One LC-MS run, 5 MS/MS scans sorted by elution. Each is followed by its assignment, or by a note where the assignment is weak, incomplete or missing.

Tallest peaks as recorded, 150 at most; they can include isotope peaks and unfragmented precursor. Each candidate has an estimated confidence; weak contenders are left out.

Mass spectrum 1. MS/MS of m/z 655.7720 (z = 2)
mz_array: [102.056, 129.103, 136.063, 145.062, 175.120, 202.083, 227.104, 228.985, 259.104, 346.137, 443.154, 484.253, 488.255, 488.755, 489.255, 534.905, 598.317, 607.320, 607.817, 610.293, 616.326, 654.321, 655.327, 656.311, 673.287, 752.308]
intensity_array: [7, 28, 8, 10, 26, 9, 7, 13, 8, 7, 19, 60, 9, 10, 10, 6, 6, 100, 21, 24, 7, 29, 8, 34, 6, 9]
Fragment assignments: 175.12 [y1], 484.25 [y4], 752.31 [y6], 145.06 [b2], 259.10 [b3], 346.14 [b4], 443.15 [b5-NH3]
Putative peptide: SGNSNVTS[Phospho]PPDR (good, 85%) or SGNSNVT[Phospho]SPPDR (speculative, 15%)
Too few site-determining ions to place the modification firmly.
Mods: phosphorylation on S8 | Monoisotopic mass: 1309.5300 Da | Precursor mass error: -0.4 ppm | Cleavages seen: 6 of 11 | From protein: Eukaryotic translation initiation factor 3 subunit A (egl-45, P34339)

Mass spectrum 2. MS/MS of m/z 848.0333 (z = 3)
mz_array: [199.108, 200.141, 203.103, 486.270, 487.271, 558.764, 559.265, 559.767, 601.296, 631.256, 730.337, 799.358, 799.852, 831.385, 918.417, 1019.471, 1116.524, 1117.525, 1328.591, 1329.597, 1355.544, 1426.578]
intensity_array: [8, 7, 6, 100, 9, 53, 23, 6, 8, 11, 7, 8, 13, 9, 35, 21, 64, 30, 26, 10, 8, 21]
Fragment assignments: 486.27 [y4], 601.30 [y5], 730.34 [y6], 831.39 [y7], 918.42 [y8], 1019.47 [y9], 1116.52 [y10], 558.76 [y10 2+], 200.14 [b2], 1355.54 [b13], 1426.58 [b14], 1328.59 [b14-H3PO4], 199.11 [PT internal], 203.10 [TT internal], 631.26 [PTSTED internal], 487.27 [y4 iso1], 559.27 [y10 2+ iso1], 559.77 [y10 2+ iso2], 1117.53 [y10 iso1], 1329.60 [b14-H3PO4 iso1]
Putative peptide: AKVATTAEDS[Phospho]DGEAPTSTEDPQNK (tentative, 40%) or AKVAT[Phospho]TAEDSDGEAPTSTEDPQNK (speculative, 25%) or AKVATT[Phospho]AEDSDGEAPTSTEDPQNK (speculative, 25%)
Too few site-determining ions to place the modification firmly.
From protein: Small-subunit processome (CELE_F27C1.6, P91280)

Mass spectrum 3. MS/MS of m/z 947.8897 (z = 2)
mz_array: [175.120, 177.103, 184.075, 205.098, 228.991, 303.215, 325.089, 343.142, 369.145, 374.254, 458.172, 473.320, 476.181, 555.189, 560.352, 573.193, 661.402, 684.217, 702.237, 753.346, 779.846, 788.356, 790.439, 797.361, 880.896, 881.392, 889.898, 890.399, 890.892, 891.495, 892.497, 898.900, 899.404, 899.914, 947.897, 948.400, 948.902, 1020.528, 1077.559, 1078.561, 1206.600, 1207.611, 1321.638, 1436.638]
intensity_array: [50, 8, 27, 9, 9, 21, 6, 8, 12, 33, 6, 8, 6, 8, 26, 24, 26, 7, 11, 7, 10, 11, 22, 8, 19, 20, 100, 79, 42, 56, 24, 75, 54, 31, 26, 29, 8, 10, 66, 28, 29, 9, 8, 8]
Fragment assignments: 175.12 [y1], 303.22 [y2], 374.25 [y3], 473.32 [y4], 560.35 [y5], 661.40 [y6], 790.44 [y7], 891.50 [y8], 1020.53 [y9], 1077.56 [y10], 1206.60 [y11], 1321.64 [y12], 1436.64 [y13], 205.10 [b2], 753.35 [y14-H3PO4 2+], 476.18 [b5-H3PO4], 177.10 [a2], 898.90 [p-H3PO4 2+], 947.90 [p 2+], 892.50 [y8 iso1], 899.40 [p-H3PO4 2+ iso1], 948.40 [p 2+ iso1], 948.90 [p 2+ iso2], 1078.56 [y10 iso1], 1207.61 [y11 iso1]
Putative peptide: FGSS[Phospho]DDEGETETSVAKR (good, 90%) or FGS[Phospho]SDDEGETETSVAKR (speculative, 10%)
Too few site-determining ions to place the modification firmly.
Mods: phosphorylation on S4 | Monoisotopic mass: 1893.7629 Da | Precursor mass error: +1.0 ppm | Cleavages seen: 14 of 16 | From protein: Uncharacterized protein ZC262.2 (ZC262.2, P34594)

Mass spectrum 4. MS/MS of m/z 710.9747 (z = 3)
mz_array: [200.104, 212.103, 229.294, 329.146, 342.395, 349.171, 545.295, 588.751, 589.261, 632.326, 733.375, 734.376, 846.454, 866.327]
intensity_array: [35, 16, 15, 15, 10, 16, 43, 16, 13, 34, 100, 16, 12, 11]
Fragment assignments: 349.17 [y3], 545.30 [y5], 632.33 [y6], 733.38 [y7], 846.45 [y8], 200.10 [b2], 329.15 [b3], 734.38 [y7 iso1]
Putative peptide: AQELSDESGS[Phospho]NSITSPVSDK (speculative, 30%) or AQELSDES[Phospho]GSNSITSPVSDK (speculative, 25%) or AQELS[Phospho]DESGSNSITSPVSDK (speculative, 20%) or AQELSDESGSNS[Phospho]ITSPVSDK (speculative, 15%)
Too few site-determining ions to place the modification firmly.
From protein: Kinesin-like protein unc-104 (unc-104, P23678)

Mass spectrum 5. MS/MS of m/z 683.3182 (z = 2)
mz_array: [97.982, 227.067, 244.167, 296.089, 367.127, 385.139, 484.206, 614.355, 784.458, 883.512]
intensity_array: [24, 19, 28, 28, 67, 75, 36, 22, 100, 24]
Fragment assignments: 244.17 [y2], 614.36 [y6], 784.46 [y8], 883.51 [y9], 227.07 [b2-H3PO4], 385.14 [b4-H3PO4], 484.21 [b5-H3PO4]
Putative peptide: [Acetyl]-S[Phospho]DSAVVAAAVEPK (fair, 80%) or [Acetyl]-SDS[Phospho]AVVAAAVEPK (speculative, 10%)
Too few site-determining ions to place the modification firmly.
From protein: Histone 24 (his-24, P10771)

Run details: Sample: Caenorhabditis elegans. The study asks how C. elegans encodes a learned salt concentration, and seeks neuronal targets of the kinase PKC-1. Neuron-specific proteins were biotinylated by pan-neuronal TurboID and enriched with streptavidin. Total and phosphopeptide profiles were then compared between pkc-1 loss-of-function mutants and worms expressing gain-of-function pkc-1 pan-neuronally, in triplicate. Conditions of this sample: material: whole animals, neuronal proteins labelled by TurboID; genotype: pan-neuronal pkc-1(A160E) gain of function; pan-neuronal TurboID; time: young adult; extract: streptavidin-enriched proteins, phosphopeptides. Enzyme used for proteolysis: trypsin. The spectra come from Q Exactive HF, and fragmentation was by HCD.